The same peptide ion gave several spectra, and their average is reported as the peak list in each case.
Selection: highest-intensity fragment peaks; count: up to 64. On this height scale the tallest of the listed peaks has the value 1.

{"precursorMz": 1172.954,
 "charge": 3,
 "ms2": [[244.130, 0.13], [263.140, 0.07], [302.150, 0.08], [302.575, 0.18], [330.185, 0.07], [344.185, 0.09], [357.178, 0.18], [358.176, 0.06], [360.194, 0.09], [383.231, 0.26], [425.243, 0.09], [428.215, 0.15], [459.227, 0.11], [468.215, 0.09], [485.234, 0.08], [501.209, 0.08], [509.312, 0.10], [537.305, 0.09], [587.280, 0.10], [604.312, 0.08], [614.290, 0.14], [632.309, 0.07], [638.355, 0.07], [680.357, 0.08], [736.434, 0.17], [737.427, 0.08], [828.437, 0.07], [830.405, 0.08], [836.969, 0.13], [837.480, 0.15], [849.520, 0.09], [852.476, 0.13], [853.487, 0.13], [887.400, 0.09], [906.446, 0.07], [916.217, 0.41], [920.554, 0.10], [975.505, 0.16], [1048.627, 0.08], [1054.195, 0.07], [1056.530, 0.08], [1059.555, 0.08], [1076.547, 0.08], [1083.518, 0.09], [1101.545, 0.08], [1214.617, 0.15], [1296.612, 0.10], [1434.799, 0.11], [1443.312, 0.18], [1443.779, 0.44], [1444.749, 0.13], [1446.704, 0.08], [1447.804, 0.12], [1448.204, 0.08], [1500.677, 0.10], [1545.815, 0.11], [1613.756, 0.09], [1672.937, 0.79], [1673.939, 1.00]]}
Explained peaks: [(509.31, "y(4)+"), (736.43, "y(7)+ +GGI"), (849.52, "y(8)+ +L"), (920.55, "y(9)+ +A"), (1048.63, "y(10)+ +Q"), (638.36, "y(12)++ +NL"), (1447.80, "y(14)+ +AT"), (1672.94, "y(16)+ +PQ"), (836.97, "y(16)++"), (1443.31, "y(28)++"), (357.18, "b(3)+ +NIE"), (428.22, "b(4)+ +A"), (485.23, "b(5)+ +G"), (632.31, "b(6)+ +F"), (828.44, "b(8)+ +PV"), (1056.53, "b(10)+ +ID"), (1434.80, "y(28)-NH3++"), (468.22, "b(5)-NH3+"), (614.29, "b(6)-H2O+"), (604.31, "a(6)+"), (302.15, "int. GFP"), (425.24, "int. PVID"), (358.18, "b(3)+ iso1"), (737.43, "y(7)+ iso1"), (837.48, "y(16)++ iso1"), (1673.94, "y(16)+ iso1")]
Candidates, best first:
1. NIEAGFPVIDAANSGQFIPQATNLQALGGISFKK - fairly confident
PTMs: none
Chemical formula: C159H250N42O48
Protein match: tRNA-modifying protein YgfZ (ygfZ, P0ADE8)
Residues: 193-226
Order taken from the database: N1-E3, P7-V8, I9-D10, A11-I18, P19-Q20, A21-T22, N23-L24, G28-I30, S31-K34

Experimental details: The sample analysed here came from Escherichia coli. The technique used to fragment the peptides was HCD.